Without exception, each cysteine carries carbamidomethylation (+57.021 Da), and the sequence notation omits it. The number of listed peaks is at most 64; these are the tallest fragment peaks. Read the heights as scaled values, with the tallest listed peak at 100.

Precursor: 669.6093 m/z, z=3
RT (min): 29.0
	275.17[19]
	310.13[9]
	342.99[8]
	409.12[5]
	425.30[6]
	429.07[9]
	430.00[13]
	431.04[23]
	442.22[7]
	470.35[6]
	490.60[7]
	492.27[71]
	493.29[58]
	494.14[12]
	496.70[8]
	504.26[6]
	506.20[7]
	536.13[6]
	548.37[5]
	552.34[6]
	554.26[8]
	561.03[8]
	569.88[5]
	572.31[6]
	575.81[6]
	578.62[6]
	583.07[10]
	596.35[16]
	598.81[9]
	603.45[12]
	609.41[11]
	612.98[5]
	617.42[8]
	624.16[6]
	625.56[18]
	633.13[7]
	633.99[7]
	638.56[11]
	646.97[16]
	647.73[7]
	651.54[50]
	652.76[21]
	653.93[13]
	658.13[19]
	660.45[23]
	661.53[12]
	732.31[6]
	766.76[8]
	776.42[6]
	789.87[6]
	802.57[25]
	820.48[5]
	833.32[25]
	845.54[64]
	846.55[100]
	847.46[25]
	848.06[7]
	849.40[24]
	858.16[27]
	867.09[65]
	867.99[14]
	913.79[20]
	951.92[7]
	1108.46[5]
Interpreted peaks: y3+ +DKY 425.30, y4+ +F 572.31, y5+ +C 732.31, y6+ +T 833.32, y13++ 802.57, y14++ +E 867.09, b2+ +NC 275.17, b7+ 845.54, b11++ 638.56, b14++ +CFD 849.40, b15++ +K 913.79, y4-H2O+ 554.26, y14-H2O++ 858.16, y2+ or b5++ 310.13
Top hit: NCESKPEAEETCFDKY (confidence 0.99)
PTMs: only the fixed ones
Calculated mass: 2005.8034 Da
Bonds covered: 9 of 15
Protein match: Fibronectin (FN1, P02751)
Residues: 86-101
Organism: Homo sapiens
Measured neutral mass: 2005.806 Da

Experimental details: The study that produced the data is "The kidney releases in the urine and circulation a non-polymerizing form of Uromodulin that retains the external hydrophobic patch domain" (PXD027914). Sampled organism(s): Homo sapiens. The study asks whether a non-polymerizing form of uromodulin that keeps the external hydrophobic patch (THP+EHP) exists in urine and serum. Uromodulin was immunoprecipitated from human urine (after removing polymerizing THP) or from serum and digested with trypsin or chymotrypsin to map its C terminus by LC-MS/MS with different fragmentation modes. Recorded for this sample: method: Orbitrap Fusion Lumos, chymotrypsin digest, CID. The proteins were cleaved with chymotrypsin. How were the ions fragmented? By CID. Low-resolution MS/MS; allow 0.5 m/z on fragment masses.